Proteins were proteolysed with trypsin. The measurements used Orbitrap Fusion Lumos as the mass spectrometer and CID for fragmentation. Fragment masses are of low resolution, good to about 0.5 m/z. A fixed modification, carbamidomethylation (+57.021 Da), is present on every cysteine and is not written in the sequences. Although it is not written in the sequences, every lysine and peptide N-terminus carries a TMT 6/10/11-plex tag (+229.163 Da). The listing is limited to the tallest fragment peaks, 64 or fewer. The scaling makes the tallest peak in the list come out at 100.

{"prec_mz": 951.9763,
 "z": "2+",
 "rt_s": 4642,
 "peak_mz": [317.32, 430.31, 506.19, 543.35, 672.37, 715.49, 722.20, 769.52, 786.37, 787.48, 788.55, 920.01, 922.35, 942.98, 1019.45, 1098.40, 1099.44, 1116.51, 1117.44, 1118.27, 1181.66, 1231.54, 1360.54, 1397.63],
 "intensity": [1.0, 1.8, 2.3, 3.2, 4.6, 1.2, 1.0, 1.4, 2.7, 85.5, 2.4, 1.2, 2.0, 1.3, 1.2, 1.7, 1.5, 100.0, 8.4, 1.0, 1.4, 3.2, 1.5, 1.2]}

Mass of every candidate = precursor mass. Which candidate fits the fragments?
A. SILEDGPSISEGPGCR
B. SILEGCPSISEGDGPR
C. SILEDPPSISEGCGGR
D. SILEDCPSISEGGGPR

Answer: C

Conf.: 0.99
Annotated peaks: b2 (430.31), y5 (506.19), b3 (543.35), b4 (672.37), b5 (787.48), b5 M+1 (788.55), y9 (922.35), y11 (1116.51), y11 M+1 (1117.44), b9 (1181.66), y12 (1231.54)